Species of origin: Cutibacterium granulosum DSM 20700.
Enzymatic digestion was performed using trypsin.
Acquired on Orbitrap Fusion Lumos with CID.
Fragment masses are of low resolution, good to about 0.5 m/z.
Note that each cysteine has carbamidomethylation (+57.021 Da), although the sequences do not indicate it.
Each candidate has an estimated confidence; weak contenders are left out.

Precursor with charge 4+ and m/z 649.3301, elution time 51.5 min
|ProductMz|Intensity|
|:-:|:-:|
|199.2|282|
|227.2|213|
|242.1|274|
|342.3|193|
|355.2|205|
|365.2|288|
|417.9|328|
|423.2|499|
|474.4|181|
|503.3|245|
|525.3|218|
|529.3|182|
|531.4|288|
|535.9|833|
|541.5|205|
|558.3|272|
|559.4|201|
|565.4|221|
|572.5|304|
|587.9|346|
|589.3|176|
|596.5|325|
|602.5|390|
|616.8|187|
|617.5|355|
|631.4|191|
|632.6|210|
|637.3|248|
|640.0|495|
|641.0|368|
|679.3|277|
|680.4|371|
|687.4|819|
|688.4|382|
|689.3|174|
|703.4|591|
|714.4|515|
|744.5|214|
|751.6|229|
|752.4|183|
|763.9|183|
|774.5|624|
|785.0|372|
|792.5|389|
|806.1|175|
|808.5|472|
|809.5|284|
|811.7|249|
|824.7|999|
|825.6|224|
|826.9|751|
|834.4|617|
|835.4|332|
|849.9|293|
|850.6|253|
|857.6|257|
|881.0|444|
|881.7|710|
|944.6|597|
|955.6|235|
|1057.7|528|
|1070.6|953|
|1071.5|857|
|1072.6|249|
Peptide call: ASTATLHTNHGDITLNLFEDQAPK
Confidence in the match: 0.90
Mods: none | Chemical formula: C112H176N32O39 | Monoisotopic mass: 2593.2772 Da | Precursor mass error: +5.4 ppm | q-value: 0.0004
Peak identities:
558.3,y5
687.4,y6
834.4,y7
417.9,y7²⁺
531.4,y9²⁺
849.9,y15²⁺
824.7,b16²⁺
881.0,b17²⁺
227.2,y2-NH3
242.1,b3-H2O
474.4,y8²⁺ or b14³⁺
587.9,b17³⁺ or y10²⁺
688.4,y6 M+1
835.4,y7 M+1